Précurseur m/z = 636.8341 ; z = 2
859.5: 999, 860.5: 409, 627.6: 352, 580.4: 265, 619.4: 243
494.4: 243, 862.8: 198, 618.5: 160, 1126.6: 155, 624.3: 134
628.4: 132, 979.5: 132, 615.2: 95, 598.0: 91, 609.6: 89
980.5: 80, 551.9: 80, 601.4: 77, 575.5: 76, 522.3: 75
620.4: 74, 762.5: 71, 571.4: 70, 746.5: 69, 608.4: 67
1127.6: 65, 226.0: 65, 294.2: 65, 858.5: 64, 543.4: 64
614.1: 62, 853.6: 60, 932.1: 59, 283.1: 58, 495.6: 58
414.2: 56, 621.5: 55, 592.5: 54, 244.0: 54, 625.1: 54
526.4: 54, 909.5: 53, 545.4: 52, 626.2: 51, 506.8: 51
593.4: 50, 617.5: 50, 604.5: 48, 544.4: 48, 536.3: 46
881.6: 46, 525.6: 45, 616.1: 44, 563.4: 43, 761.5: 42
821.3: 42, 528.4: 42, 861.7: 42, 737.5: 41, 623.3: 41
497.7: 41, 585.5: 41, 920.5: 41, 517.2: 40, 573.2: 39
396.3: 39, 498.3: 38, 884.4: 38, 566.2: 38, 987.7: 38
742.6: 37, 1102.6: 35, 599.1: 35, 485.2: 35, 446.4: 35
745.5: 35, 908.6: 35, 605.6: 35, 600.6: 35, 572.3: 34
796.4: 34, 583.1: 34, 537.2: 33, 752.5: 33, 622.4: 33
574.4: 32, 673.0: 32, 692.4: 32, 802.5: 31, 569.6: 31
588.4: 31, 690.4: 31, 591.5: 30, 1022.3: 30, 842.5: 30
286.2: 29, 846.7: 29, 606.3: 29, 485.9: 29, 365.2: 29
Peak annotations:
286.2  b3
294.2  y2
365.2  y3
396.3  b4-18
414.2  b4
494.4  y8(2+) or b5-17
528.4  y4
580.4  y10(2+)
615.2  y5
616.1  y5 isotope
627.6  prec-18(2+)
762.5  y6
859.5  y7
860.5  y7 isotope
979.5  b9
980.5  b9 isotope
1102.6  y9
1126.6  b10
1127.6  b10 isotope
Sequences that fit:
1) LGDKPFSYAFK | secure, 99%
Molecular formula: C62H89N13O16
Calculated mass: 1271.6550 Da
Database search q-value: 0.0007
Protein: Alpha-glucosidase (SAMN02745229_02844, A0A1M5ZZ77)
Residues: 81-91

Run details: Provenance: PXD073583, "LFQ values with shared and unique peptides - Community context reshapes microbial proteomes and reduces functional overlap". The sample: medium: YCFA medium. Protease used: trypsin. Acquired with CID fragmentation. Fragment tolerance: 0.5 m/z.